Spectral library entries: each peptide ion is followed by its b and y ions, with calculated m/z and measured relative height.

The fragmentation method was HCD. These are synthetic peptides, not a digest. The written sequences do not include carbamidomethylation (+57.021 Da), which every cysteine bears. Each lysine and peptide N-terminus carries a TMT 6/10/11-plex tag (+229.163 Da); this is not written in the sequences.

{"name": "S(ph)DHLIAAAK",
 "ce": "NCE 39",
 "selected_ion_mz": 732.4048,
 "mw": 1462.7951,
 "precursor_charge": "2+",
 "mz_values": [376.276, 397.169, 447.313, 512.195, 518.350, 589.387, 649.254, 702.471, 815.555, 952.614],
 "intensity_values": [93, 7, 55, 11, 53, 100, 5, 65, 21, 23],
 "annotation": ["y1", "b1", "y2", "b2", "y3", "y4", "b3", "y5", "y6", "y7"]}

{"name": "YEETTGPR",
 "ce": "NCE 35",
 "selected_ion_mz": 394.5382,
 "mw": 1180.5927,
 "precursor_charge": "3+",
 "mz_values": [175.119, 272.172, 329.193, 430.241, 522.276, 531.289, 651.319, 660.331],
 "intensity_values": [100, 17, 31, 27, 33, 19, 8, 8],
 "annotation": ["y1", "y2", "y3", "y4", "b2", "y5", "b3", "y6"]}

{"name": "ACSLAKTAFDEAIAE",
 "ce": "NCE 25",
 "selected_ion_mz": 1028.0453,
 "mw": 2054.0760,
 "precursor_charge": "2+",
 "mz_values": [301.207, 461.238, 548.270, 595.852, 631.371, 661.354, 704.905, 732.391, 762.418, 826.940, 862.458, 919.000, 954.519, 1089.649, 1190.697, 1323.699],
 "intensity_values": [3, 2, 1, 3, 5, 3, 9, 3, 43, 22, 56, 100, 64, 2, 1, 1],
 "annotation": ["b1", "b2", "b3", "b7++", "b8++", "b4", "b9++", "b5", "b10++", "b11++", "b12++", "b13++", "b14++", "b6", "b7", "y10"]}

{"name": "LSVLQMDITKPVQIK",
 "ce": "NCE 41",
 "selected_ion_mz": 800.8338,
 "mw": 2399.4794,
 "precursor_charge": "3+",
 "mz_values": [343.254, 376.276, 430.286, 489.360, 529.355, 585.902, 617.418, 636.426, 642.439, 692.968, 716.487, 750.482, 770.497, 794.481, 813.540, 816.002, 880.031, 892.541, 901.538, 936.573, 956.571, 1016.565, 1029.624, 1129.649, 1170.797, 1230.697, 1271.845, 1384.929],
 "intensity_values": [58, 91, 71, 34, 58, 14, 32, 13, 43, 23, 12, 4, 37, 15, 100, 7, 4, 4, 12, 5, 7, 54, 5, 16, 7, 11, 5, 3],
 "annotation": ["b1", "y1", "b2", "y2", "b3", "y6++", "y3", "y7++", "b4", "y8++", "y4", "y9++", "b5", "b10++", "y5", "y10++", "y11++", "b12++", "b6", "y12++", "b13++", "b7", "y14++", "b8", "y6", "b9", "y7", "y8"]}

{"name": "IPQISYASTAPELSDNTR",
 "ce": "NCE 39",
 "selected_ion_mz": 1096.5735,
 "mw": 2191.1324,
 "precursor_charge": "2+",
 "mz_values": [175.119, 276.167, 343.254, 390.210, 440.307, 505.237, 568.366, 592.269, 681.450, 705.353, 768.482, 834.395, 925.450, 931.448, 1002.485, 1089.614, 1103.533, 1190.565, 1261.602, 1424.665, 1511.697, 1624.781, 1849.893],
 "intensity_values": [12, 5, 100, 65, 4, 5, 19, 5, 8, 18, 5, 1, 2, 22, 11, 2, 6, 13, 17, 8, 18, 5, 17],
 "annotation": ["y1", "y2", "b1", "y3", "b2", "y4", "b3", "y5", "b4", "y6", "b5", "y7", "y17++", "y8", "y9", "b8", "y10", "y11", "y12", "y13", "y14", "y15", "y17"]}